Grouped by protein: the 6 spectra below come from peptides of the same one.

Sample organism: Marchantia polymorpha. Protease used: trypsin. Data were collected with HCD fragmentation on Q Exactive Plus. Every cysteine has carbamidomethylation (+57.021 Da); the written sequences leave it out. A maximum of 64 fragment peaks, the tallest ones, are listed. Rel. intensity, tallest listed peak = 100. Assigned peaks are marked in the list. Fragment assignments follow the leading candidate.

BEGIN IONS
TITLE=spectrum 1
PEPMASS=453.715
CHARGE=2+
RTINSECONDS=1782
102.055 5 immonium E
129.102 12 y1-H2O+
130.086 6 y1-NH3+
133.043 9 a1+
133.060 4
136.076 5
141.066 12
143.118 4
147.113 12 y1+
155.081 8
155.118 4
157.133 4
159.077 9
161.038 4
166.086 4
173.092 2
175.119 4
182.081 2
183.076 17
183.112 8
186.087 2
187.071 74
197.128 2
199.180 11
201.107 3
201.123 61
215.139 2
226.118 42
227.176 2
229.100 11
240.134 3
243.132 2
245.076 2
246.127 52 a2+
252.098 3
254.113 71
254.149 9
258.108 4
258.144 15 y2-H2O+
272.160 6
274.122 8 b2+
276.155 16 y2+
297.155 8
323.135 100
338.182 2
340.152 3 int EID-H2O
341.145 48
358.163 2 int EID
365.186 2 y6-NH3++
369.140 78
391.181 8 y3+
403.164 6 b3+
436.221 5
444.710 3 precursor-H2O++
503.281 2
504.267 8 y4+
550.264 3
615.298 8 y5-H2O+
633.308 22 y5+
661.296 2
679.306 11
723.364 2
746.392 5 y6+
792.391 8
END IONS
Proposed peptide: CIEIDEK (0.99)

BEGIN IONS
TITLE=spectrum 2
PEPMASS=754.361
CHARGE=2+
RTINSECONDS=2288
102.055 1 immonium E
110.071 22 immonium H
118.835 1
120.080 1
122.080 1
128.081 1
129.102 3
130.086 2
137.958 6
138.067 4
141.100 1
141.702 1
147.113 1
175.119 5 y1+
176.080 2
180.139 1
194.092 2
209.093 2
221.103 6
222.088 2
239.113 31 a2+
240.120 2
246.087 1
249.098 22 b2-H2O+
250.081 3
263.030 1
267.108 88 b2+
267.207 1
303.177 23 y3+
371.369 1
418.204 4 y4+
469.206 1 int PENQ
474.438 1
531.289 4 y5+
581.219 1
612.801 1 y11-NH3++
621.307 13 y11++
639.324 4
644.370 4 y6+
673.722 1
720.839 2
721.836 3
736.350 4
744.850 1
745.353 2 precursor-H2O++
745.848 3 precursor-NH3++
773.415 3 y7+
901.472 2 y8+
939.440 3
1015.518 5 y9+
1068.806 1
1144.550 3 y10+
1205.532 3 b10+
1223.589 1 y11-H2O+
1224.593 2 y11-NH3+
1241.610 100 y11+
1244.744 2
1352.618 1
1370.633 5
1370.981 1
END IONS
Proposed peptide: HEPENQELLDGAR (0.99)

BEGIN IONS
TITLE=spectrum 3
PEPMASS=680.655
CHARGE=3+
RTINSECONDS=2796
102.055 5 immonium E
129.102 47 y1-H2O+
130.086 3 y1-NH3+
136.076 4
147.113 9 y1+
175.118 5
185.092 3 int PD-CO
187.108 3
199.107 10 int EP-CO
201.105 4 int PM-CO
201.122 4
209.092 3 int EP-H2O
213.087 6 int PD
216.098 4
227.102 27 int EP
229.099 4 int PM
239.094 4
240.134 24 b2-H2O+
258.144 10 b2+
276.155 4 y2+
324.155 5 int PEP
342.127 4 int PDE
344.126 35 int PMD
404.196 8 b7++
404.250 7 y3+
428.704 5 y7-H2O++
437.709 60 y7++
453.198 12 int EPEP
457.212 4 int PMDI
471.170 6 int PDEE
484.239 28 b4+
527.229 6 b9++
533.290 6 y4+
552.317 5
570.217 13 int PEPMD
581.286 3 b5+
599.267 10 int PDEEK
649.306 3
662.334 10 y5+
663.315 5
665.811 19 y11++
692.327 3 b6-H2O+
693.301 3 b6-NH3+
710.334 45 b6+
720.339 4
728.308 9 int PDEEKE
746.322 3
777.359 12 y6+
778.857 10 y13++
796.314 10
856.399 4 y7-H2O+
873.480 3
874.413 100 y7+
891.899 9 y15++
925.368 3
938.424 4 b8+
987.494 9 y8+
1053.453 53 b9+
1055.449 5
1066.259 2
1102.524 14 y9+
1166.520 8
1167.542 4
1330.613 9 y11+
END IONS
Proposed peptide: KEPEPEPMDIPDEEKEK (0.99)

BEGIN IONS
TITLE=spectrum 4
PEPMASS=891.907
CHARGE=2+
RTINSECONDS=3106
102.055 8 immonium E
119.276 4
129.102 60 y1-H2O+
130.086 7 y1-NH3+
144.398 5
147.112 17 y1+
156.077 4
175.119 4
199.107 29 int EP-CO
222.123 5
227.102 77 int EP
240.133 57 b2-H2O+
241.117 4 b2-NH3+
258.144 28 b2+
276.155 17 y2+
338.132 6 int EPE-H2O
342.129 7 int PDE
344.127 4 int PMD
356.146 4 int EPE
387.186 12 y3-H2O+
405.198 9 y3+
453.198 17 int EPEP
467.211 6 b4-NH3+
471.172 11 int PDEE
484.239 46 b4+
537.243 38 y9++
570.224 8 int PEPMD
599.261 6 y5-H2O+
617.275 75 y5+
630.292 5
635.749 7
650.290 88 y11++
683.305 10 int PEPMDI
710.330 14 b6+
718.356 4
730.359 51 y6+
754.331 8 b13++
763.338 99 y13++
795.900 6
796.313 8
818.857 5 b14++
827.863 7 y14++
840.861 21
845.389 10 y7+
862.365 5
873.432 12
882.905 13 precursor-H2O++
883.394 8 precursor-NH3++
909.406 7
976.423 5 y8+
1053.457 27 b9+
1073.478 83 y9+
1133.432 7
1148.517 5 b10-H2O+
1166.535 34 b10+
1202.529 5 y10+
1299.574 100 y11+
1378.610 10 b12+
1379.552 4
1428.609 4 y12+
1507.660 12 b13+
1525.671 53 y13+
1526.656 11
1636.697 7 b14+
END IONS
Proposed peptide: KEPEPEPMDIPDEEK (0.99)

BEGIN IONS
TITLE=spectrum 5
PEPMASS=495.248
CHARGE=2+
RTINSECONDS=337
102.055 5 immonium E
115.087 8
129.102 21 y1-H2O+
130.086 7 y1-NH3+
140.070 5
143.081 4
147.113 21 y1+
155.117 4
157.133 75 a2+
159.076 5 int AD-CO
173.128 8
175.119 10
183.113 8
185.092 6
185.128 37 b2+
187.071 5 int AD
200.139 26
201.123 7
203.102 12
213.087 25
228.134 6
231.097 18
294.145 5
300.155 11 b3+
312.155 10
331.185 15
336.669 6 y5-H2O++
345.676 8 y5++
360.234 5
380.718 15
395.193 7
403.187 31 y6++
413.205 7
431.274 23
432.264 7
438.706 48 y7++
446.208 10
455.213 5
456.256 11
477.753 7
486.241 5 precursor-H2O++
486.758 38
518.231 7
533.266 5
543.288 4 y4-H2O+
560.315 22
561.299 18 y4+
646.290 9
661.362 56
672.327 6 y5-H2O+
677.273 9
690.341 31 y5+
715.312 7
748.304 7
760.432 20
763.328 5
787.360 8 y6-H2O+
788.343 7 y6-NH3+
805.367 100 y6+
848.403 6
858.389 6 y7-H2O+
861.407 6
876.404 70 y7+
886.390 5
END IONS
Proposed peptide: LADEEREK (0.99)
Probably mixed in: ETVTEAGRK [z=2] - b2+ at 231.097; y3+ at 360.234; y4+ at 431.274; y5+ at 560.315; y6+ at 661.362; y7+ at 760.432

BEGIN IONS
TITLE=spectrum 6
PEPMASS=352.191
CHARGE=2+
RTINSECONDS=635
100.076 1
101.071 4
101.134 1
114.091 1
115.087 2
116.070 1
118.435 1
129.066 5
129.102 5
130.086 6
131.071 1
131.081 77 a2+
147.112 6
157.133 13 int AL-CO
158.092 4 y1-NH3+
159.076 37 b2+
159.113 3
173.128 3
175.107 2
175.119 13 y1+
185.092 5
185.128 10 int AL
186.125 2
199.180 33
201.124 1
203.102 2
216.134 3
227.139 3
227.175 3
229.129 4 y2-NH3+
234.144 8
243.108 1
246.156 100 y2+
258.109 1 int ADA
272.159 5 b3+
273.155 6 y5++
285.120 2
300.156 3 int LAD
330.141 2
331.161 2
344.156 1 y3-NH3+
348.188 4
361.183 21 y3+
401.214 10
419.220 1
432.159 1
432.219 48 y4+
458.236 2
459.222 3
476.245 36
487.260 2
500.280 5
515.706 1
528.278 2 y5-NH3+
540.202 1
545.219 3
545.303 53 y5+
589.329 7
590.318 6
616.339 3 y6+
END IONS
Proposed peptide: SALADAR (0.99)

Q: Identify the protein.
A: STI1 domain-containing protein (AXG93_2953s1090, A0A176WLB3).

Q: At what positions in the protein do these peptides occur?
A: SALADAR (248-254), KEPEPEPMDIPDEEK (376-390), KEPEPEPMDIPDEEKEK (376-392), LADEEREK (537-544), CIEIDEK (598-604), HEPENQELLDGAR (635-647).

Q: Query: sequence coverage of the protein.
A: covered=52; length=735 residues; coverage=7%